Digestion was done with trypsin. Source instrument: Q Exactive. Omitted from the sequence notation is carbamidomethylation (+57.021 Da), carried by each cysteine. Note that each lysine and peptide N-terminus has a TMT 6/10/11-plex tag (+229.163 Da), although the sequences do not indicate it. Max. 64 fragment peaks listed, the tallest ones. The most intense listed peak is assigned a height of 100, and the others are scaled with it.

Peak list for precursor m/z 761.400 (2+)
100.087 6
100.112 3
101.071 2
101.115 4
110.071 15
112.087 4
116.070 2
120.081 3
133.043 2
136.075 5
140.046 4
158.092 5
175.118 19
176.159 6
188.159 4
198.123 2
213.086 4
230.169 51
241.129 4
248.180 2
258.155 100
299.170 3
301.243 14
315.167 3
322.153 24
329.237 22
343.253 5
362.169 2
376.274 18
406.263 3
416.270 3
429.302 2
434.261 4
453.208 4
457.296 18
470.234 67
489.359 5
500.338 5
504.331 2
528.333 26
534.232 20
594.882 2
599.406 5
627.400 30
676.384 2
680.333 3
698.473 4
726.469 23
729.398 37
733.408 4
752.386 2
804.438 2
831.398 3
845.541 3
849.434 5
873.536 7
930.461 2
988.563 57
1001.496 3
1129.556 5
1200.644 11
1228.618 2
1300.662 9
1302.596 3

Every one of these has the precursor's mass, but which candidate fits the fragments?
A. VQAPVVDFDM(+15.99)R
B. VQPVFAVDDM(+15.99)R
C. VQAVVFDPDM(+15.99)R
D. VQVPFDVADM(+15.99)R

Answer: C

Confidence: secure, 99%
Annotated peaks: 258.155 (y2-CH4SO) | 470.234 (y4-CH4SO) | 988.563 (b7) | 230.169 (whole tag) | 729.398 (prec-CH4SO^2) | 627.400 (b4) | 528.333 (b3) | 322.153 (y2) | 726.469 (b5) | 329.237 (b1) | 534.232 (y4) | 175.118 (y1) | 457.296 (b2) | 301.243 (a1) | 1200.644 (b9) | 873.536 (b6) | 1129.556 (y10-CH4SO) | 500.338 (a3) | 158.092 (y1-NH3) | 599.406 (a4) | 698.473 (a5) | 112.087 (R-NH3 immonium) | 120.081 (F immonium) | 299.170 (QAV internal) | 1001.496 (y9-CH4SO) | 831.398 (y7-CH4SO) | 845.541 (a6) | 101.071 (Q immonium) | 752.386 (prec-H2O^2) | 362.169 (VFD internal) | 429.302 (a2) | 930.461 (y8-CH4SO)